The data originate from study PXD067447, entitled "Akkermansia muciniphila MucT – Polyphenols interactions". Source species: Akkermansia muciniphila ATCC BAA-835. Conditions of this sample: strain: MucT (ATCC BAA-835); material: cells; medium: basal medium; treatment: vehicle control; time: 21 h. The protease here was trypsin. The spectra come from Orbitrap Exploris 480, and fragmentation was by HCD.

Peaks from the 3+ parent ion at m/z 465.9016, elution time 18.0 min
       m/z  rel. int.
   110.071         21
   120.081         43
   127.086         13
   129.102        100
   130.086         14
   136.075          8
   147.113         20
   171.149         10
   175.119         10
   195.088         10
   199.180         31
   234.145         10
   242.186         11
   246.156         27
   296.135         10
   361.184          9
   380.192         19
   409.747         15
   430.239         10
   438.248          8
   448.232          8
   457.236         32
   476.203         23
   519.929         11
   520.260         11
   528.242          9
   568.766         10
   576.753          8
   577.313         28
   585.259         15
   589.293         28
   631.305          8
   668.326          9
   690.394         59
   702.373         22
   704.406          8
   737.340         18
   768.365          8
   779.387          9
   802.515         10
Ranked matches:
* LLNGTEHSFYSK, very strong
Monoisotopic mass: 1394.6830 Da | Precursor error: -0.0 ppm | Cleavages seen: 6 of 11 | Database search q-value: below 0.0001 | Protein match: Glycerol-3-phosphate acyltransferase (plsY, B2UQ95) | Residues: 200-211 | Protein's organism: Akkermansia muciniphila | Measured neutral mass: 1394.683 Da | Residues whose order the peaks leave open: G4-E6, S8-Y10
Matched peaks: {"y1-H2O": 129.102, "imm. F": 120.081, "a2": 199.180, "imm. H": 110.071, "y1": 147.113, "y10²⁺": 585.259, "y1-NH3": 130.086, "y2": 234.145, "y9²⁺": 528.242, "y10-NH3²⁺": 576.753, "y5": 631.305, "imm. Y": 136.075, "y6": 768.365}